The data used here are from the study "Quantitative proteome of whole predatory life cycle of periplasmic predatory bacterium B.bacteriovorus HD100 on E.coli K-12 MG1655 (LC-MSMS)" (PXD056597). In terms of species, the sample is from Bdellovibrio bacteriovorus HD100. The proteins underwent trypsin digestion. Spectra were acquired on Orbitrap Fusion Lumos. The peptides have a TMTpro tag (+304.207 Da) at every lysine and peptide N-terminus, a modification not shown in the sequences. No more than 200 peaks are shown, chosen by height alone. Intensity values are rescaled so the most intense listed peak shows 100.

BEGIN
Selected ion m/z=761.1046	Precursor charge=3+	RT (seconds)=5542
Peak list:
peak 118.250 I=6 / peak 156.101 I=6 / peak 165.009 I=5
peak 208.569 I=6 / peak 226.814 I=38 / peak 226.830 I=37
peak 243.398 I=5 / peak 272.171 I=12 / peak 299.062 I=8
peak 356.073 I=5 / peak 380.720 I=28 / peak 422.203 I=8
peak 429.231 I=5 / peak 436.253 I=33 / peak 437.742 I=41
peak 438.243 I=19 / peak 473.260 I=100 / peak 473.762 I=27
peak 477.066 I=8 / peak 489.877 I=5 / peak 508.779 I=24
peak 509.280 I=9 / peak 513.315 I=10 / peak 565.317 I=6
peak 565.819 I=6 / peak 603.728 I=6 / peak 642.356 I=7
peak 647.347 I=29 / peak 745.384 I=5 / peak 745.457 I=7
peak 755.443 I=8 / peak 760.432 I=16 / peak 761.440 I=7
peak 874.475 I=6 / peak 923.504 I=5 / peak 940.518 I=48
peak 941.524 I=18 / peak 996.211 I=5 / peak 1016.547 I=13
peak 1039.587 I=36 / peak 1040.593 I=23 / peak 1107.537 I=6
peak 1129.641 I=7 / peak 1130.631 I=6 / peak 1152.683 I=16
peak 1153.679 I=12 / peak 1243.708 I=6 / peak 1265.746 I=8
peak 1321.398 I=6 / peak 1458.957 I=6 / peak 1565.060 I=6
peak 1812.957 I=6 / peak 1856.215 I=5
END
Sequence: MPNLNAALIVGQLEQLPR, very high
Modified residues: only the fixed ones; Formula: C95[13C]7H174N26[15N]2O28S; Calculated monoisotopic mass: 2280.2949 Da; Explained intensity: 37%; From protein: GDP-perosamine synthase (Bd1679, Q6MMF4); Location: 261-278; Taxon: Bdellovibrio bacteriovorus; Precursor neutral mass: 2280.292 Da; Residues the ladder does not order: P2-N3, L4-N5, G11-Q12, Q15-L16, P17-R18
Peak identities:
272.171 → y2
436.253 → b1
513.315 → y4
642.356 → y5
647.347 → b3
755.443 → y6
874.475 → b5
923.504 → y8-NH3
940.518 → y8
941.524 → y8 isotope
1016.547 → b7
1039.587 → y9
1040.593 → y9 isotope
1129.641 → b8
1152.683 → y10
1153.679 → y10 isotope
1265.746 → y11